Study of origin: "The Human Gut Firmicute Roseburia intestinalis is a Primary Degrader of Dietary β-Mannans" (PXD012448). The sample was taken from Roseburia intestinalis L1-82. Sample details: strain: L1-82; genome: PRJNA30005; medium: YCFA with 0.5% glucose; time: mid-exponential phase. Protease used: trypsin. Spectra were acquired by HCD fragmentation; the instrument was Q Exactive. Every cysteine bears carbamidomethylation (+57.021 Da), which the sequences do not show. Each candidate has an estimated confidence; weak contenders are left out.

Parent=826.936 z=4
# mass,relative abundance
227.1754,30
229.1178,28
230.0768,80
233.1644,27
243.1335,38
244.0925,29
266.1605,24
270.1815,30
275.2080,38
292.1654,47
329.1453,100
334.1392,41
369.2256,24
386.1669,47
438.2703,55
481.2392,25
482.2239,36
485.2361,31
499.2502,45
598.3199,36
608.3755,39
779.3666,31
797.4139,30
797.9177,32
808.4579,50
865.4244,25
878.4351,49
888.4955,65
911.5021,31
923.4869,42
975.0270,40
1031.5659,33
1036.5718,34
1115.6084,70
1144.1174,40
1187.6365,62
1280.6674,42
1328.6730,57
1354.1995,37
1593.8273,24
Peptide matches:
1. IGVNDVFGESGPALELLHKYELDAEGIYKK [99%]
Modified residues: none | Formula: C151H234N36O47 | Monoisotopic mass: 3303.7027 Da | Bond coverage: 17 of 29 | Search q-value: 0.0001 | Neutral mass: 3303.715 Da | Stretches of unproven order: I1-V3, N4-D5, G8-E9, P12-A13, E15-L17, H18-K19, Y20-E21, A24-E25, G26-I27
Peaks accounted for: 227.1754: int. LL, 229.1178: int. LD, 230.0768: int. ND, 243.1335: int. LE, 266.1605: int. HK, 270.1815: b3, 275.2080: y2, 292.1654: int. KY, 329.1453: int. VND, 334.1392: int. FGE, 386.1669: int. GVND, 438.2703: y3, 481.2392: b5-18, 482.2239: b5-17, 499.2502: b5, 598.3199: b6, 608.3755: y5, 797.4139: y13^2, 797.9177: y13^2 isotope, 808.4579: y7, 923.4869: y8, 975.0270: y16^2, 1031.5659: y17^2, 1036.5718: y9, 1115.6084: y19^2, 1144.1174: y20^2, 1187.6365: y21^2, 1280.6674: y23^2, 1328.6730: y11, 1354.1995: y24^2, 1593.8273: y13